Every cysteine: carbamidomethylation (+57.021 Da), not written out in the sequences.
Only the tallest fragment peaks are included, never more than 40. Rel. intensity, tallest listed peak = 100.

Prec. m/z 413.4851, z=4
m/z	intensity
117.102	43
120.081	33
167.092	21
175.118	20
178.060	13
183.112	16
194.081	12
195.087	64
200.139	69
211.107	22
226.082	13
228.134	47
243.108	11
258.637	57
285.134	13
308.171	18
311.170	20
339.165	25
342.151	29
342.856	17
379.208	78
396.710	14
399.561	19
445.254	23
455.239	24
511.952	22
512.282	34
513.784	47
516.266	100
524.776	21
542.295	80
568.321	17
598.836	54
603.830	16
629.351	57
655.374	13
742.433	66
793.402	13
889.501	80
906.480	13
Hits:
1. VQNLLGHFLIHGFR (confident, 99%)
Molecular formula: C78H119N23O17; Precursor error: -2.5 ppm; Matched intensity: 76%; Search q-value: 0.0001; From protein: tRNA (34-2'-O)-methyltransferase regulator WDR6 (Wdr6, Q99ME2); Position in protein: 56-69; Species: Mus musculus; Precursor neutral mass: 1649.911 Da; Stretches of unproven order: V1-Q2, G12-F13
Peak annotations: 516.266 (y4); 542.295 (y9++); 889.501 (y7); 379.208 (y3); 200.139 (a2); 742.433 (y6); 195.087 (internal GH); 258.637 (y4++); 629.351 (y5); 598.836 (y10++); 513.784 (y8++); 228.134 (b2); 120.081 (imm. F); 455.239 (internal LGHF); 445.254 (y7++); 211.107 (b2-NH3); 167.092 (internal GH-CO); 175.118 (y1); 399.561 (y10+++); 308.171 (internal LGH); 342.856 (y8+++); 285.134 (internal HF); 655.374 (y11++); 243.108 (internal QN)

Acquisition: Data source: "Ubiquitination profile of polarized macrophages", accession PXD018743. The sample originates from Mus musculus. The study profiles protein ubiquitination in mouse macrophages polarized by different stimuli. Macrophages treated with PBS (control), LPS (pro-inflammatory) or IL-4 (alternative stimulation) were subjected to ubiquitin-remnant (K-ε-GG) peptide enrichment and label-free LC-MS/MS, one run per condition. Sample details: material: macrophages; treatment: interleukin-4; extract: K-ε-GG ubiquitin remnant peptide enrichment. The enzyme used for digestion was trypsin. Tandem mass spectra were obtained on Q Exactive by means of HCD fragmentation.